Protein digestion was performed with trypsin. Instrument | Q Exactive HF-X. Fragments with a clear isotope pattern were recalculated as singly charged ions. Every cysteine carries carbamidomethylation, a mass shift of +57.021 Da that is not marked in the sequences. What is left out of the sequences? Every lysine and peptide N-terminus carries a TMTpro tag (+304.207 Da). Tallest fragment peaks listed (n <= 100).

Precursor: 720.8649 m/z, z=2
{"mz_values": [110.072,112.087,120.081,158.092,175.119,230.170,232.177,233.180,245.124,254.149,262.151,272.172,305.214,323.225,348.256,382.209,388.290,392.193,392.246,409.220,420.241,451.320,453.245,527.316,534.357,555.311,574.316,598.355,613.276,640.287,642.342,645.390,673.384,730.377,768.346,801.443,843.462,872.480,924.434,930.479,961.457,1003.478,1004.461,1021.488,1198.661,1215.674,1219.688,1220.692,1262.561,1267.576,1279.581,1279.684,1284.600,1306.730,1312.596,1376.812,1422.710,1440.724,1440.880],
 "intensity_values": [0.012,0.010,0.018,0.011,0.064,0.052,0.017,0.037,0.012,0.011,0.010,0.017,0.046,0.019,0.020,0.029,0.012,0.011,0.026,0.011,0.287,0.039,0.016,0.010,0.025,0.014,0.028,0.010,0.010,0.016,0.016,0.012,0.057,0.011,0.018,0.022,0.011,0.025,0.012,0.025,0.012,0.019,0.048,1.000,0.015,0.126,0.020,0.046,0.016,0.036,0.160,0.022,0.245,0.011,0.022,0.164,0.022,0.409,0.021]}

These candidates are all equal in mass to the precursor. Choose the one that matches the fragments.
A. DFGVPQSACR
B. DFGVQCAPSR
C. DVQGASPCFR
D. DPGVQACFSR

DPGVQACFSR (D). Matched b and y ions per candidate: 3 for A, 4 for B, 3 for C and 12 for D.

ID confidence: almost certain
Peak assignments: 175.119 -> y1, 262.151 -> y2, 409.220 -> y3, 640.287 -> y5, 768.346 -> y6, 924.434 -> y8, 1021.488 -> y9, 420.241 -> b1, 574.316 -> b3, 673.384 -> b4, 801.443 -> b5, 872.480 -> b6, 158.092 -> y1-NH3, 245.124 -> y2-NH3, 392.193 -> y3-NH3, 1003.478 -> y9-H2O, 1004.461 -> y9-NH3, 392.246 -> a1, 645.390 -> a4, 1440.724 -> prec, 254.149 -> internal PGV, 382.209 -> internal PGVQ, 453.245 -> internal PGVQA, 613.276 -> internal PGVQAC, 112.087 -> Imm-R-NH3, 120.081 -> Imm-F, 305.214 -> intact tag